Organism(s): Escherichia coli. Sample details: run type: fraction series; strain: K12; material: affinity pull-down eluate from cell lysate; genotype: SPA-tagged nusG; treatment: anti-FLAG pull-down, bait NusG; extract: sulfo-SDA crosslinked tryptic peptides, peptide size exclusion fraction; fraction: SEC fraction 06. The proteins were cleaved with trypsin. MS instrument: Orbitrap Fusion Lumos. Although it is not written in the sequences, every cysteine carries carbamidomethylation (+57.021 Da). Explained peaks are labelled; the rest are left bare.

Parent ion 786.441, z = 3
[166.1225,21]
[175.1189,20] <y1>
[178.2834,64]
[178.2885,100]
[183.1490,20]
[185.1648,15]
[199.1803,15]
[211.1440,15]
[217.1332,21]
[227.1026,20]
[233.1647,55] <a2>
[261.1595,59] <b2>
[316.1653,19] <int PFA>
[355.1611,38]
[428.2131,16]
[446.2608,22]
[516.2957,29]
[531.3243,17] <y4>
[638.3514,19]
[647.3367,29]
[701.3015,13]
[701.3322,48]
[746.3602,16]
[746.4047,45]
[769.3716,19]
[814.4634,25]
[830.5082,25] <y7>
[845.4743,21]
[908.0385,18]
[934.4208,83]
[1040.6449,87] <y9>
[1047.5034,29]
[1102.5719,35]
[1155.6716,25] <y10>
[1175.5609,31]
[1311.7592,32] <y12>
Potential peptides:
#1 FILLDEPFAGVDPISVIDIKR [probable, 90%]
Modifications: none
Formula: C111H177N25O31
Matched intensity: 29%
Bond coverage: 7 of 20
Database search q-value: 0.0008
Source protein: Lipopolysaccharide export system ATP-binding protein LptB (lptB, P0A9V3)
Location: 158-178
Species: Escherichia coli
Measured neutral mass: 2356.301 Da